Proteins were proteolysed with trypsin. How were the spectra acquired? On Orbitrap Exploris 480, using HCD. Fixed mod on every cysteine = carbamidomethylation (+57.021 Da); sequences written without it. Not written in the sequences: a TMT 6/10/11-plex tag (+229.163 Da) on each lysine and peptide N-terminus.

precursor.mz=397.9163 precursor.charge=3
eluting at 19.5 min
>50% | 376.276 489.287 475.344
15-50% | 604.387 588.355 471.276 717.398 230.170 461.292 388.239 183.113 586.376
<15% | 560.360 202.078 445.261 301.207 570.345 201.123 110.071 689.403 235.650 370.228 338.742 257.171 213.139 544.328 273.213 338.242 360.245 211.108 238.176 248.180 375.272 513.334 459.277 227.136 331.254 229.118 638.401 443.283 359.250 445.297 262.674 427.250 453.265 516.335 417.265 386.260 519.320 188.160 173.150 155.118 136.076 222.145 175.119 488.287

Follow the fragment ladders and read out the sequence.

A neutral mass of 1190.727 Da follows from the precursor at m/z 397.9163 with charge 3+.

y ladder, starting at 19.018 for water plus a proton, read from the C-terminus:
y1 376.276: +357.258 = K(+229.16)
y2 475.344: +99.068 = V
y3 604.387: +129.043 = E
From the last y ion up to MH+: 587.35 = an unassigned stretch

b-ion series, N-terminus onward, starting at 1.007 (a proton):
b1 301.207: +300.200 = A with the terminal +229.16
b2 388.239: +87.032 = S
b3 489.287: +101.048 = T
b4 588.355: +99.068 = V
b5 717.398: +129.043 = E
Beyond the last b ion, up to the whole peptide (MH+, less water): 456.33 = perhaps K(+229.16) + V (order unknown)

Matched to ASTVEVK, 1190.728 Da calc.

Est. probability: 99%
Peaks accounted for: {"183.113": "int TV-H2O", "201.123": "int TV", "211.108": "int VE-H2O", "229.118": "int VE", "230.170": "whole tag", "238.176": "y2²⁺", "273.213": "a1", "301.207": "b1", "359.250": "y1-NH3", "360.245": "a2", "370.228": "b2-H2O", "376.276": "y1", "388.239": "b2", "461.292": "a3", "471.276": "b3-H2O", "475.344": "y2", "489.287": "b3", "560.360": "a4", "570.345": "b4-H2O", "586.376": "y3-H2O", "588.355": "b4", "604.387": "y3", "689.403": "a5", "717.398": "b5"}